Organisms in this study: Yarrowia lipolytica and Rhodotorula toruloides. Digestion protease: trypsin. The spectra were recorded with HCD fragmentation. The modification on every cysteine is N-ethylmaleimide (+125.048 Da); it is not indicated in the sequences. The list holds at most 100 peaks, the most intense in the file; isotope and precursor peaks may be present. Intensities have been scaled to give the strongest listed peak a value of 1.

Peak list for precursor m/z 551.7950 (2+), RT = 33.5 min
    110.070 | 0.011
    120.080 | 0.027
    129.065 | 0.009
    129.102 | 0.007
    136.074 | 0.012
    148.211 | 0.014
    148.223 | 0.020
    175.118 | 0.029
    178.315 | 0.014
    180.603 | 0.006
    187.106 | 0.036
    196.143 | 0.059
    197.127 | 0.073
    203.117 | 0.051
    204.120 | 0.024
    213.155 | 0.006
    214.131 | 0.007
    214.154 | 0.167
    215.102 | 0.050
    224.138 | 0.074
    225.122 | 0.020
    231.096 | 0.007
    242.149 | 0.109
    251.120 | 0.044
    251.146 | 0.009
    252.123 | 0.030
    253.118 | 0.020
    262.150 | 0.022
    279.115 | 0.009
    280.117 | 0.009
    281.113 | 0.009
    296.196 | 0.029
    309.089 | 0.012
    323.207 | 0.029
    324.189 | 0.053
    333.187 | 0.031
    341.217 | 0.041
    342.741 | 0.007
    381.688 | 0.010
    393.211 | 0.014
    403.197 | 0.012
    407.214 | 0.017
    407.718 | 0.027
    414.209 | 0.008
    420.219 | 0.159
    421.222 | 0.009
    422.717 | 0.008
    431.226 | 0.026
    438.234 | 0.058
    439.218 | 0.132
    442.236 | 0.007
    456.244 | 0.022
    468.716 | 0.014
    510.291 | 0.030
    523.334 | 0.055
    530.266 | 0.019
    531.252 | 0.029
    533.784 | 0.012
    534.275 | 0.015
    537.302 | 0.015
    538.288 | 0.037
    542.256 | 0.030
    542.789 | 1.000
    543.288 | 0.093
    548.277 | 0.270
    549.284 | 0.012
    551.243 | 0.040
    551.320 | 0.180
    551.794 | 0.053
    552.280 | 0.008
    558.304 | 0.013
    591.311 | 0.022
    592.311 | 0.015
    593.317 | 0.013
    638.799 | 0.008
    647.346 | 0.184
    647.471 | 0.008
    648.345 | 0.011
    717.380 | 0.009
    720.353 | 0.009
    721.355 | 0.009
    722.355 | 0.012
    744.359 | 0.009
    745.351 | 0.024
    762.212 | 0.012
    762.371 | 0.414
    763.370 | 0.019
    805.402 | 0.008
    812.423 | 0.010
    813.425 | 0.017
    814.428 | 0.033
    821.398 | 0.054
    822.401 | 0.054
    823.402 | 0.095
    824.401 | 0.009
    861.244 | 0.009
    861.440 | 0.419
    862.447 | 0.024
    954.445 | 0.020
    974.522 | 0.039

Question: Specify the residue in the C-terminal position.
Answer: Arginine, written R.

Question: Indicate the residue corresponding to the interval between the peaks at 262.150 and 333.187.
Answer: A residue mass of 71.037, that of alanine (A), matches the observed gap of 71.037.

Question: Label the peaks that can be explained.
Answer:
  175.12 y1
  262.15 y2
  333.19 y3
  420.22 y4
  548.28 y5
  647.35 y6
  762.37 y7
  381.69 y7 2+
  861.44 y8
  431.23 y8 2+
  974.52 y9
  242.15 b2
  341.22 b3
  456.24 b4
  530.27 y5-H2O
  531.25 y5-NH3
  744.36 y7-H2O
  745.35 y7-NH3
  224.14 b2-H2O
  225.12 b2-NH3
  323.21 b3-H2O
  324.19 b3-NH3
  438.23 b4-H2O
  439.22 b4-NH3
  537.30 b5-H2O
  538.29 b5-NH3
  214.15 a2
  542.79 precursor-H2O 2+
  551.79 precursor 2+
  187.11 VD-CO internal
  215.10 VD internal
  421.22 y4 isotope
  543.29 precursor-H2O 2+ isotope
  549.28 y5 isotope
  648.35 y6 isotope
  763.37 y7 isotope
  862.45 y8 isotope

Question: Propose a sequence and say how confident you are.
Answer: QLVDVQSASR
How sure: 0.99

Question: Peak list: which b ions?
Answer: b2, b3 and b4.